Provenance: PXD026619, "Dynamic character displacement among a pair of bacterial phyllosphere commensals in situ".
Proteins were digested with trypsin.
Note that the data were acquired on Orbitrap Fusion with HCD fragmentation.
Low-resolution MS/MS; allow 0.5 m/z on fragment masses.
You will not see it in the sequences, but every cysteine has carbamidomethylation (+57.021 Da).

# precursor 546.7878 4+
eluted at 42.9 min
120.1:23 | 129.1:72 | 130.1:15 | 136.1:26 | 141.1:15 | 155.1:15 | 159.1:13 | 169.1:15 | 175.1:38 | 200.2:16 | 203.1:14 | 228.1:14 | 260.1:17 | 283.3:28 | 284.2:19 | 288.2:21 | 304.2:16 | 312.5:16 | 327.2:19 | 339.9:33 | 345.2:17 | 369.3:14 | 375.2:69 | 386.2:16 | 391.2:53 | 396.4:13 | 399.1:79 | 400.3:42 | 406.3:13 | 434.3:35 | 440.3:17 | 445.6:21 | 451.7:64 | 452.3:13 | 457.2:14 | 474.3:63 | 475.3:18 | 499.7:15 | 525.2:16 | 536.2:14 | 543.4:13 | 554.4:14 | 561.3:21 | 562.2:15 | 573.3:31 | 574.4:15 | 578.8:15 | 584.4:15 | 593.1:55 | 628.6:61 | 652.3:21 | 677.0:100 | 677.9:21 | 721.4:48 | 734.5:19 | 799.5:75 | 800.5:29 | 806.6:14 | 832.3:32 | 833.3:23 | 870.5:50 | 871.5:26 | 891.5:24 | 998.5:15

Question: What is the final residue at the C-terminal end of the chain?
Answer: The residue is arginine (R).

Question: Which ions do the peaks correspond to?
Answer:
175.1,y1 +R
304.2,y2 +E
375.2,y3 +A
474.3,y4 +V
573.3,y5 +V
799.5,y7 +PE
870.5,y8 +A
998.5,y9 +K
593.1,y11++ +SV
628.6,y12++ +A
677.0,y13++ +P
451.7,y13+++
734.5,y14++ +D
200.2,b2 +AK
434.3,b4 +AY
832.3,b8
806.6,b16++
457.2,y4-NH3
406.3,a4
136.1,Y immonium
475.3,y4 13C
574.4,y5 13C
800.5,y7 13C
871.5,y8 13C

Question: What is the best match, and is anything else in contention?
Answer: AKAYPGEDPASVKAPEVVAER (prob. 0.99)

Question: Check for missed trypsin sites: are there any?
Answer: Count: 2. Location: after K2 and K13.

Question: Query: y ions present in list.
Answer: y1, y2, y3, y4, y5, y7, y8, y9, y11, y12, y13 and y14.

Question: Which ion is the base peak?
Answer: The m/z 677.0 peak is y13++, meaning the last 13 residues (PASVKAPEVVAER), charge 2+.